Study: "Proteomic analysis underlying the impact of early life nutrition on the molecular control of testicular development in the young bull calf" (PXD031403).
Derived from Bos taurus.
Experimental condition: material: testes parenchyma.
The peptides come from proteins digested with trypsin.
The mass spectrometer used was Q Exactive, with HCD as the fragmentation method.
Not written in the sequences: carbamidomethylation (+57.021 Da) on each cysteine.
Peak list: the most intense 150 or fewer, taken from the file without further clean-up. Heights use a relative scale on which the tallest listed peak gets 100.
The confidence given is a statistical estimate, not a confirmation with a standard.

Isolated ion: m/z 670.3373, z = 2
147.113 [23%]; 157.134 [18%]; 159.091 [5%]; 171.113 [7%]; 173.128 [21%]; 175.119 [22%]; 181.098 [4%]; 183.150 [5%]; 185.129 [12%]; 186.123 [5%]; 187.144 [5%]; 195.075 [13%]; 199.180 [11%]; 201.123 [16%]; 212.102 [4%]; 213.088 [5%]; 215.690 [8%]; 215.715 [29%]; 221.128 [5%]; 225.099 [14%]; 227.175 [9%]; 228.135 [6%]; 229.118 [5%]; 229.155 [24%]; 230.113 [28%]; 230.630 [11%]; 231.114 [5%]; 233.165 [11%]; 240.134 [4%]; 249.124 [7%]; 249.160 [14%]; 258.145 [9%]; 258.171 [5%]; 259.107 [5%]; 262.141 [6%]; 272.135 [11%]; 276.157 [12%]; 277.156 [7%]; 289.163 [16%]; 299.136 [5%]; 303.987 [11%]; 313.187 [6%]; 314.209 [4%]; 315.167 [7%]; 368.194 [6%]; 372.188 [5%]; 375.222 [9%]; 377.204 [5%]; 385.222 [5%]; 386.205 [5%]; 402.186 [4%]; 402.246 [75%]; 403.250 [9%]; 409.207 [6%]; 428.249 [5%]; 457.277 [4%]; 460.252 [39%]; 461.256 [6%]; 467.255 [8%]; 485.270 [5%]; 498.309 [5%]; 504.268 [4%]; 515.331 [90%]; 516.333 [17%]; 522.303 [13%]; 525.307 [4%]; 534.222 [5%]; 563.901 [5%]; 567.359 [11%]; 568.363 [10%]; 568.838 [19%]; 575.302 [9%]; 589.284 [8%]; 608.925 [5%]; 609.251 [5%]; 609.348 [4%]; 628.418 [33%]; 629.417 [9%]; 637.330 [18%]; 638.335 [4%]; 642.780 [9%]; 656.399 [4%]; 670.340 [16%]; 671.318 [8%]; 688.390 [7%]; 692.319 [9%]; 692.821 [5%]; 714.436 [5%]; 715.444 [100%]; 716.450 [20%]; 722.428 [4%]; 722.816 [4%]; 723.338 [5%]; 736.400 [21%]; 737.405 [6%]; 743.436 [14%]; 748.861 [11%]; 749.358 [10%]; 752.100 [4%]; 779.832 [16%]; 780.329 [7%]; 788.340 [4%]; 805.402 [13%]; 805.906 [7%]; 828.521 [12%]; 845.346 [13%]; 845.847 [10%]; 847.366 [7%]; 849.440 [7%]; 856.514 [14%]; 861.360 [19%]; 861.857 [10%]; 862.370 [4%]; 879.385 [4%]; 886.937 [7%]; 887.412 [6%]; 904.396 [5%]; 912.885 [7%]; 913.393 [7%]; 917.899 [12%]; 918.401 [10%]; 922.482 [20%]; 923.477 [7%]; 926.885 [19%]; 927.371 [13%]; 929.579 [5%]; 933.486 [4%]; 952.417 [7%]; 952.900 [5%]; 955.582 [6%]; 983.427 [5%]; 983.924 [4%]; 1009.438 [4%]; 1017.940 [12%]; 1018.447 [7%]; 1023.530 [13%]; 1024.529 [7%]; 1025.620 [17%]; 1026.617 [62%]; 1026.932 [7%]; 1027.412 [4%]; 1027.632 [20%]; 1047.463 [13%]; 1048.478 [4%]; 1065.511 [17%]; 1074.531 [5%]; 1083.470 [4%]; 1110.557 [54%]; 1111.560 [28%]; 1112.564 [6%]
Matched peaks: y1 +R at 175.12 | y4 +SFL at 522.30 | y5 +D at 637.33 | y6 +V at 736.40 | y7 +W at 922.48 | y8 +T at 1023.53 | y9 +S at 1110.56 | b2 +TQ at 230.11 | b2-H2O at 212.10 | b2-NH3 at 213.09 | b3-H2O at 299.14 | parent^2 at 670.34 | immonium W at 159.09 | b2 13C at 231.11 | y5 13C at 638.34 | y6 13C at 737.41 | y7 13C at 923.48 | y8 13C at 1024.53 | y9 13C at 1111.56 | y9 13C2 at 1112.56
Possible peptides:
- TQSTWVDSFLR 90%
Modified residues: none; Mass error: +2.4 ppm; Intensity explained: 16%; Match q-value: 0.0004; Neutral mass: 1338.660 Da
Another precursor seems to contribute: LGGSAVISLEGKPL (2+, m/z 670.89): b2 at 171.11 | b3 at 228.14 | y2 at 229.16 | b4 at 315.17 | b5 at 386.21 | b6 at 485.27 | y6 at 656.40 | y8 at 856.51 | y9 at 955.58 | y10 at 1026.62